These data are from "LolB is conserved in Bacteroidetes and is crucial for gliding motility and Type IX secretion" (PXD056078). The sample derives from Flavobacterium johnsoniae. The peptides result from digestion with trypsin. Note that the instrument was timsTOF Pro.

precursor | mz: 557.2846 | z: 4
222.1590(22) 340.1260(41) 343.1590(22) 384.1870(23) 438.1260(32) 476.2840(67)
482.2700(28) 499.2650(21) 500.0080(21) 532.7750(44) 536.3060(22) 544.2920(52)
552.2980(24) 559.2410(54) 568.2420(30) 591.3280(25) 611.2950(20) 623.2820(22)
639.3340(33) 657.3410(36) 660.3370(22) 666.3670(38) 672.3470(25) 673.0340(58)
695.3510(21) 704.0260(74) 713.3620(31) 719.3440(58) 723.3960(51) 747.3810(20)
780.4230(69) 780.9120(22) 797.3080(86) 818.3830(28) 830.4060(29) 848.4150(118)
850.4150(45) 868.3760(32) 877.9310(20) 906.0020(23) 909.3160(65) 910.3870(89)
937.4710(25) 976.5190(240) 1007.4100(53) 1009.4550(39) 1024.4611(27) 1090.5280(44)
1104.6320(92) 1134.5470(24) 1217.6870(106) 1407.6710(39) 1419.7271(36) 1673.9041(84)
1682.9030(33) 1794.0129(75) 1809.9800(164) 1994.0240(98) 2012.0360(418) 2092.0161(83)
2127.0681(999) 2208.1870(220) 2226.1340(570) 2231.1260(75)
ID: VDSDHIDNLIKKEENTISR (0.90)
Elemental formula: C93H156N28O35
Precursor error: -8.7 ppm
Explained intensity: 59%
Observed mass: 2225.109 Da
Annotation:
476.2840  y4
848.4150  y7
976.5190  y8
1217.6870  y10
482.2700  y12 3+
780.4230  y13 2+
1809.9800  y15
2012.0360  y17
2127.0681  y18
1009.4550  b9
830.4060  y7-H2O
544.2920  y9-NH3 2+
1994.0240  y17-H2O
2226.1340  precursor
340.1260  SDH internal
343.1590  IDN internal